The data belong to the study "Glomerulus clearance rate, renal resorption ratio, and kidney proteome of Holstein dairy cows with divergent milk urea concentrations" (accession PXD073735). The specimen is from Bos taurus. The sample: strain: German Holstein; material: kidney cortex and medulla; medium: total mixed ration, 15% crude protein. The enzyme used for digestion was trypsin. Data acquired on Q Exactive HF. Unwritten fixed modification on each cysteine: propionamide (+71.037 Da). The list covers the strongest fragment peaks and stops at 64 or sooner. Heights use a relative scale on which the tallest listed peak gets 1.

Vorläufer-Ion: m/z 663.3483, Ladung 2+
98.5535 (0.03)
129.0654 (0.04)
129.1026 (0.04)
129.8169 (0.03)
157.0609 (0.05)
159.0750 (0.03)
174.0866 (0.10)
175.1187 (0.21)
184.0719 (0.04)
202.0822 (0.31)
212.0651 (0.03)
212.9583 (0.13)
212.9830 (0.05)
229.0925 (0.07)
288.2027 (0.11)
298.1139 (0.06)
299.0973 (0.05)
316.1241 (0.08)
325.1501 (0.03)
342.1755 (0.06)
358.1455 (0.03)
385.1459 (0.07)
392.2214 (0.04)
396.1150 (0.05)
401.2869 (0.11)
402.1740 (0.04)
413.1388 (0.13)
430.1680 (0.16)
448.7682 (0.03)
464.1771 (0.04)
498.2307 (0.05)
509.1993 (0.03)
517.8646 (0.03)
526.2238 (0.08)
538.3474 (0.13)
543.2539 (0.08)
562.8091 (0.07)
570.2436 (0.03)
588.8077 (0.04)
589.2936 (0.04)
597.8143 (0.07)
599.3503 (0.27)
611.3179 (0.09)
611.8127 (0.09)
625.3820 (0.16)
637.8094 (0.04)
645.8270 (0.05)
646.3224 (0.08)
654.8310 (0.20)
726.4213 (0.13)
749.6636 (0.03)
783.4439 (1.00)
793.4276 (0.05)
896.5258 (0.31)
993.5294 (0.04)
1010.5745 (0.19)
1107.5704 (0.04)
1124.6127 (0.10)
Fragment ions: 175.1187 y1 +R | 288.2027 y2 +L | 401.2869 y3 +L | 538.3474 y4 +H | 625.3820 y5 +S | 726.4213 y6 +T | 783.4439 y7 +G | 392.2214 y7(2+) | 896.5258 y8 +L | 448.7682 y8(2+) | 1010.5745 y9 +N | 1124.6127 y10 +N | 562.8091 y10(2+) | 202.0822 b2 +NS | 316.1241 b3 +N | 430.1680 b4 +N | 543.2539 b5 +L | 993.5294 y9-17 | 1107.5704 y10-17 | 597.8143 y11-17(2+) | 184.0719 b2-18 | 298.1139 b3-18 | 299.0973 b3-17 | 413.1388 b4-17 | 526.2238 b5-17 | 174.0866 a2 | 402.1740 a4 | 654.8310 prec-17(2+) | 159.0750 int GT | 229.0925 int NN | 342.1755 int NNL
What it could be: {"NSNNLGTSHLLR": "almost certain"}
Modified residues: none
Theoretical neutral mass: 1324.6848 Da
Bonds covered: 10 of 11
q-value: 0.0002
Measured neutral mass: 1324.682 Da
Specificity: one end was not made by the enzyme
Residues the ladder does not order: N1-S2